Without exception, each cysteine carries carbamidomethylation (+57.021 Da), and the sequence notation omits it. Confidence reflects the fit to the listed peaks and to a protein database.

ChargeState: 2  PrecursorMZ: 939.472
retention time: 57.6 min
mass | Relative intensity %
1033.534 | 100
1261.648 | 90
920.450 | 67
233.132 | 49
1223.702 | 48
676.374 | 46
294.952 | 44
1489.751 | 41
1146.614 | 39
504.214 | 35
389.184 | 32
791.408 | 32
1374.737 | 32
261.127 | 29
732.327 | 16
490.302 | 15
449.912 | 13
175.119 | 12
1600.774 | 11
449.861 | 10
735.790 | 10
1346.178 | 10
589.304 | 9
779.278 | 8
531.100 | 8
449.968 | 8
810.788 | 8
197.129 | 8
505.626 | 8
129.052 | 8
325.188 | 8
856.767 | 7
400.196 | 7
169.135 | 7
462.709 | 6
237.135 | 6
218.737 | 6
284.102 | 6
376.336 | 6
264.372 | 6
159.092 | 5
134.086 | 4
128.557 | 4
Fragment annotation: 159.09 W immonium, 175.12 y1, 197.13 b2-CH4SO, 233.13 a2, 261.13 b2, 325.19 b3-CH4SO, 389.18 b3, 490.30 y4, 504.21 b4, 676.37 y5, 732.33 b6, 791.41 y6, 920.45 y7, 1033.53 y8, 1146.61 y9, 1261.65 y10, 1374.74 y11, 1489.75 y12, 1600.77 y13-NH3
Best match: M(+15.99)LQDLDILEDWTTIR - very high, 99%
Mods: oxidation on M1
Molecular formula: C82H132N20O28S
Calculated mass: 1876.9241 Da
Share of listed intensity explained: 72%
From protein: Breast cancer metastasis-suppressor 1-like protein (BRMS1L, Q5PSV4)
Residues: 214-228
Precursor neutral mass: 1876.929 Da

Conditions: The biological material was derived from Homo sapiens. Fragmented using HCD.